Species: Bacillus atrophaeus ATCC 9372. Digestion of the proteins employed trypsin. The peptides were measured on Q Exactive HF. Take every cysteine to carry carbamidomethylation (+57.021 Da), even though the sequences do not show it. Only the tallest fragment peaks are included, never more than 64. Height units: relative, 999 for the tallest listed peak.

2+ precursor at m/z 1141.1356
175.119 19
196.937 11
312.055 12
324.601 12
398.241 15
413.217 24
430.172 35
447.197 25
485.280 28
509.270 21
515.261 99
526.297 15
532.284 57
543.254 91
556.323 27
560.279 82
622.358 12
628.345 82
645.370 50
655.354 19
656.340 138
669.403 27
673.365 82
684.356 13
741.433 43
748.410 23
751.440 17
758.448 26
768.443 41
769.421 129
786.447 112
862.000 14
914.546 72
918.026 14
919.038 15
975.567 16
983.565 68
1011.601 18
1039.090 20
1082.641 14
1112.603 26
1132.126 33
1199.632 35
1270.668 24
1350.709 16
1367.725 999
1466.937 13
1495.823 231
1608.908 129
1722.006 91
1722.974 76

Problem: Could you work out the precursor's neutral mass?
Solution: The neutral mass is 2280.257 Da, from (m/z − 1.00728) × 2.

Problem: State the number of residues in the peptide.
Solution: It has 24 residues.

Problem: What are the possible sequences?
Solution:
  FGAGNILLKPASEGTGVIAGGPVR, probability 0.99

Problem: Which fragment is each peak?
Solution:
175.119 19 y(1)
196.937 11 none
312.055 12 none
324.601 12 none
398.241 15 int. GNIL
413.217 24 none
430.172 35 b(5)-NH3
447.197 25 b(5)
485.280 28 y(5)
509.270 21 none
515.261 99 none
526.297 15 none
532.284 57 a(6)
543.254 91 b(6)-NH3
556.323 27 y(6)
560.279 82 b(6)
622.358 12 none
628.345 82 none
645.370 50 a(7)
655.354 19 b(7)-H2O
656.340 138 b(7)-NH3
669.403 27 y(7)
673.365 82 b(7)
684.356 13 y(15)^2
741.433 43 none
748.410 23 y(16)^2
751.440 17 y(8)-NH3
758.448 26 none
768.443 41 b(8)-H2O
769.421 129 b(8)-NH3
786.447 112 b(8)
862.000 14 none
914.546 72 b(9)
918.026 14 y(19)^2
919.038 15 none
975.567 16 none
983.565 68 y(11)
1011.601 18 b(10)
1039.090 20 y(22)^2
1082.641 14 b(11)
1112.603 26 y(12)
1132.126 33 parent-H2O^2
1199.632 35 y(13)
1270.668 24 y(14)
1350.709 16 y(15)-NH3
1367.725 999 y(15)
1466.937 13 none
1495.823 231 y(16)
1608.908 129 y(17)
1722.006 91 y(18)
1722.974 76 none

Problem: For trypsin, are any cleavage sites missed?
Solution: Missed sites: 0.